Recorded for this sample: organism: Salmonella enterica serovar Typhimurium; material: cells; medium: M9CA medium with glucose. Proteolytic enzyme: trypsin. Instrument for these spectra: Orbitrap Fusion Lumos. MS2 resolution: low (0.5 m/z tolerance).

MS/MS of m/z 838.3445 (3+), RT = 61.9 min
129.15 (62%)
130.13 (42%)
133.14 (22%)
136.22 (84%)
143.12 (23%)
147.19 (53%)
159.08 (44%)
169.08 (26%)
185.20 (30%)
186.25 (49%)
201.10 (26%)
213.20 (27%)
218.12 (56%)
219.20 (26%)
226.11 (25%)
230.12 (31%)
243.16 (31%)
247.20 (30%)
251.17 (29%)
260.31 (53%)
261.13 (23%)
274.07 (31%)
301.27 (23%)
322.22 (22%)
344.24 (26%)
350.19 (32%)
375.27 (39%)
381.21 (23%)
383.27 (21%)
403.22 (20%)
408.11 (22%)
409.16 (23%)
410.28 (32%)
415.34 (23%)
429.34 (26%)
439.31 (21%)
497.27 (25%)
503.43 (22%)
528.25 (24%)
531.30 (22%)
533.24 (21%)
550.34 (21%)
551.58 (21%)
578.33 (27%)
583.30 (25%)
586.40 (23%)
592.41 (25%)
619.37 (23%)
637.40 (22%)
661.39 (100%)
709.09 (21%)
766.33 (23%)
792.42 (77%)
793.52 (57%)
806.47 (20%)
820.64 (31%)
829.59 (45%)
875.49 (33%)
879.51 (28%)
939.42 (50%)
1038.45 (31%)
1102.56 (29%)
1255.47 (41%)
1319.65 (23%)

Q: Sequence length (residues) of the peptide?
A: 24 residues.

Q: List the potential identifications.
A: GQGC[Carbamidomethyl]YATGAGTGIGC[Carbamidomethyl]YM[Oxidation]MGNDDLK (confidence 0.95)

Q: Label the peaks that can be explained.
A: 129.15 y1-H2O | 136.22 imm(Y) | 147.19 y1 | 169.08 b2-NH3 | 186.25 b2 | 226.11 b3-NH3 | 243.16 b3 | 260.31 y2 | 375.27 y3 | 403.22 b4 | 586.40 y5-H2O | 619.37 b6-H2O | 637.40 b6 | 661.39 y6 | 792.42 y7 | 879.51 y17-H2O++ | 939.42 y8 | 1102.56 y9 | 1319.65 y11

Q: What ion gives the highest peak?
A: m/z 661.39 represents y6, namely the last 6 residues (GNDDLK), charge 1+.

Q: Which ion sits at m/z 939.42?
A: At m/z 939.42 the ion is y8, which denotes the last 8 residues (MMGNDDLK), charge 1+.

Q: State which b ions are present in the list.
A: b2, b3, b4 and b6.

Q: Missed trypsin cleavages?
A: No site was missed.